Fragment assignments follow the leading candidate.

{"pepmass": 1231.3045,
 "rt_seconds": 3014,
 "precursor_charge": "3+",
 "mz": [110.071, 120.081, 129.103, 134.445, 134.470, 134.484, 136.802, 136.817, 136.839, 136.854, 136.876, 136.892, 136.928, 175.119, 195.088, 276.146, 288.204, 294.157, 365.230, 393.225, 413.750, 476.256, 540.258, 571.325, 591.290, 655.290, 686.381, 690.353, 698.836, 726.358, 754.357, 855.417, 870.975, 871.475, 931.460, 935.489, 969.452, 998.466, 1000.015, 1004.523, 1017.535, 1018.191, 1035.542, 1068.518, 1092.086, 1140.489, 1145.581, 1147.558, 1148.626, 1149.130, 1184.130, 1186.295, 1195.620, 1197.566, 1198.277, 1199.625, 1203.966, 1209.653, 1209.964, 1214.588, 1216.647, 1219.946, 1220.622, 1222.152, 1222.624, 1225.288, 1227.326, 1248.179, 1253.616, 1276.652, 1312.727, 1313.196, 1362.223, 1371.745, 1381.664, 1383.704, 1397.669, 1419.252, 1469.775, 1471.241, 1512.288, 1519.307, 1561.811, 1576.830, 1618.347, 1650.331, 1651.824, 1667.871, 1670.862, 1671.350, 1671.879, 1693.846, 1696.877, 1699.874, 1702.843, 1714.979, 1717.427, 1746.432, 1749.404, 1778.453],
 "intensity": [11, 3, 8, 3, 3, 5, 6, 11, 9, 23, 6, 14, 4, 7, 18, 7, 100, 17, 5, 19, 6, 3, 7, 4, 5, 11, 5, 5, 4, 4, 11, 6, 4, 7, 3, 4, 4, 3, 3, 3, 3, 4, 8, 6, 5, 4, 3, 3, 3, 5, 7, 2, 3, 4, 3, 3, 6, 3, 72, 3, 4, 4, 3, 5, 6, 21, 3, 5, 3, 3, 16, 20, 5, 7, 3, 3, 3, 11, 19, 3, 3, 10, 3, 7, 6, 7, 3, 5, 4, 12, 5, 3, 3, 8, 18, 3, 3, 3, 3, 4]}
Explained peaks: 110.071 (imm. H), 175.119 (y_1), 195.088 (b_2), 276.146 (b_3-H2O), 288.204 (y_2), 294.157 (b_3), 365.230 (a_4), 393.225 (b_4), 413.750 (y_7++), 540.258 (b_5), 571.325 (y_5), 591.290 (b_6-CH4SO), 655.290 (b_6), 698.836 (b_13++), 726.358 (a_7), 754.357 (b_7), 855.417 (b_8), 870.975 (y_17++), 871.475 (y_17++ iso1), 935.489 (y_18++), 969.452 (b_9), 1000.015 (y_19++), 1004.523 (b_10-CH4SO), 1035.542 (y_20++), 1068.518 (b_10), 1092.086 (y_21++), 1148.626 (y_22++), 1149.130 (y_22++ iso1), 1184.130 (y_23++), 1197.566 (b_11), 1209.964 (p-CH4SO+++), 1225.288 (p-H2O+++), 1248.179 (y_24++), 1362.223 (y_26++), 1419.252 (y_27++), 1469.775 (y_28++), 1519.307 (y_29++), 1576.830 (y_30++), 1618.347 (y_31-CH4SO++), 1650.331 (y_31++), 1667.871 (y_32-CH4SO++), 1693.846 (b_16), 1699.874 (y_32++), 1702.843 (b_33++), 1749.404 (y_33++)
Peptide: HGVVM[Oxidation]DVTNVEQALIAEEAGATAVMALERVPADIR [99%]
Elemental formula: C157H263N45O53S2 | Calculated mass: 3690.8709 Da | Explained intensity: 64% | Bond coverage: 21 of 34 | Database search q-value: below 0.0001 | Source protein: Pyridoxal 5'-phosphate synthase subunit PdxS (pdxS, Q6M115) | Position in protein: 19-53 | Organism: Methanococcus maripaludis | Order not shown by the fragments: H1-G2, A19-E28, R29-V30, P31-D33

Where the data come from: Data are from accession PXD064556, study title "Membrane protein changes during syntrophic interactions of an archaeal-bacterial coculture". Species listed for the study: Nitratidesulfovibrio vulgaris str. Hildenborough and Methanococcus maripaludis S2. Conditions of this sample: treatment: monoculture; material: whole cells; medium: CCMA medium, anaerobic, 37 °C; time: stationary phase. Peptides were produced with trypsin as the protease. Precursors were fragmented using HCD; instrument: Orbitrap Exploris 480.